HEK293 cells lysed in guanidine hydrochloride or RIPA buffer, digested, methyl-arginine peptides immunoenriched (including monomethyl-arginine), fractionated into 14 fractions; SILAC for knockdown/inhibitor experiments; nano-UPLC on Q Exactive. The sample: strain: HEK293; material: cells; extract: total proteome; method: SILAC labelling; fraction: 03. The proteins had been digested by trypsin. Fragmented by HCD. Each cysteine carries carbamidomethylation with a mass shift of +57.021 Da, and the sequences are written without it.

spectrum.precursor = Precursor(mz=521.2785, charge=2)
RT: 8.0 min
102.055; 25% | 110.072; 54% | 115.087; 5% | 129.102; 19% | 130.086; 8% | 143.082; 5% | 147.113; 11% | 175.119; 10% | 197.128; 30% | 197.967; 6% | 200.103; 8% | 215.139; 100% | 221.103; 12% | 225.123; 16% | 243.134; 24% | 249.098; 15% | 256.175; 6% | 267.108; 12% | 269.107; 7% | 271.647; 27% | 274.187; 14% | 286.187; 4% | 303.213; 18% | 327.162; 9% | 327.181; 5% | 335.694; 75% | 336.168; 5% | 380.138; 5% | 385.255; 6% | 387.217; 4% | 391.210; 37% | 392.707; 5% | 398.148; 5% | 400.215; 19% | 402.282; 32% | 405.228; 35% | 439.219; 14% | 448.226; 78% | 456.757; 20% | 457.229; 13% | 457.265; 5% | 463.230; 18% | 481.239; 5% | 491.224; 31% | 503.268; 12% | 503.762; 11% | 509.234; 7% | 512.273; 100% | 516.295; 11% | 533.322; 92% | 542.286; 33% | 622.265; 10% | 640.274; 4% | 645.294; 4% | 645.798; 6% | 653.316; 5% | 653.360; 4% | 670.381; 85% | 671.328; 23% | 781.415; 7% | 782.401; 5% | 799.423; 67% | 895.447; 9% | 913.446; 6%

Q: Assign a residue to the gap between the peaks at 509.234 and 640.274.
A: Spacing 131.040 -> methionine (M), residue mass 131.040.

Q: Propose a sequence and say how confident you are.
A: ELEHMVRK
Confidence in the match: high, 99%

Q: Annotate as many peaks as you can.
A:
a1 102.055
imm. H 110.072
y1-H2O 129.102
y1-NH3 130.086
y1 147.113
a2 215.139
b2-H2O 225.123
b2 243.134
int EH-H2O 249.098
int VR 256.175
int EH 267.108
int HM 269.107
y2-NH3 286.187
y2 303.213
y5-NH3(2+) 327.181
y5(2+) 335.694
int EHM-H2O 380.138
y3-NH3 385.255
int MVR 387.217
y6-H2O(2+) 391.210
int EHM 398.148
y6(2+) 400.215
y3 402.282
b7-H2O(2+) 439.219
b7(2+) 448.226
y7(2+) 456.757
a4 481.239
b4-H2O 491.224
b4 509.234
p-H2O(2+) 512.273
y4-NH3 516.295
y4 533.322
b5-H2O 622.265
b5 640.274
y5-NH3 653.360
y5 670.381
y6-H2O 781.415
y6-NH3 782.401
y6 799.423
b7 895.447